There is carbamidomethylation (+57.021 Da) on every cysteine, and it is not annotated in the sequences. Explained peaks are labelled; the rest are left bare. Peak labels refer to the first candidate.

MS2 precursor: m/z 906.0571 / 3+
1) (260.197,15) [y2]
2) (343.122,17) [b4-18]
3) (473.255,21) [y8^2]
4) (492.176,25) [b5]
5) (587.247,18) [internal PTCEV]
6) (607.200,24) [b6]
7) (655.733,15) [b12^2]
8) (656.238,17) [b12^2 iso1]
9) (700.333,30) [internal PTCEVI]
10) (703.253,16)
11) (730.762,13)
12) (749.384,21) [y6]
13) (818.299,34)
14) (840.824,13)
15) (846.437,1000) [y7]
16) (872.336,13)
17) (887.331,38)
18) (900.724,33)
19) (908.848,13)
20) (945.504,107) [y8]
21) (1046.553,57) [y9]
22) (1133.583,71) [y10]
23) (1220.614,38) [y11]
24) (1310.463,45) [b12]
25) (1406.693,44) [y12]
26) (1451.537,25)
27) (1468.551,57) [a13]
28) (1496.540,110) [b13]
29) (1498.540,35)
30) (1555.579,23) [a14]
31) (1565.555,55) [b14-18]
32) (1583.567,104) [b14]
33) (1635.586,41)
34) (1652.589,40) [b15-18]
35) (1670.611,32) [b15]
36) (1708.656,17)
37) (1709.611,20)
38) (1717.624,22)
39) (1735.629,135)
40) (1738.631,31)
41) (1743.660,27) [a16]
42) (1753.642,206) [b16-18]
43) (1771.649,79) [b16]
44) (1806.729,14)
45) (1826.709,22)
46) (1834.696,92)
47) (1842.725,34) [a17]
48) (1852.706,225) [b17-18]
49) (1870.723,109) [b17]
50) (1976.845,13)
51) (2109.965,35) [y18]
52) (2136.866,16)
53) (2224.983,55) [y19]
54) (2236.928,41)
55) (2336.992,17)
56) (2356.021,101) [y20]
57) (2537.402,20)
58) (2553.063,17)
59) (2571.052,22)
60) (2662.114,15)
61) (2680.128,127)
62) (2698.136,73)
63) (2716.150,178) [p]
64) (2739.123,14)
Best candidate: GSSEMDCNDKGEWSSTVPTCEVIK [probable, 90%]
Modified residues: only the fixed ones
Theoretical neutral mass: 2715.1462 Da
Precursor mass error: +1.2 ppm
Order not fixed by the main ion series: G1-E4, C7-E12, T19-V22, I23-K24

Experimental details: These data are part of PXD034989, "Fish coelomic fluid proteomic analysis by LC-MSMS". The proteins underwent trypsin digestion. Measurements were performed with timsTOF Pro as the instrument.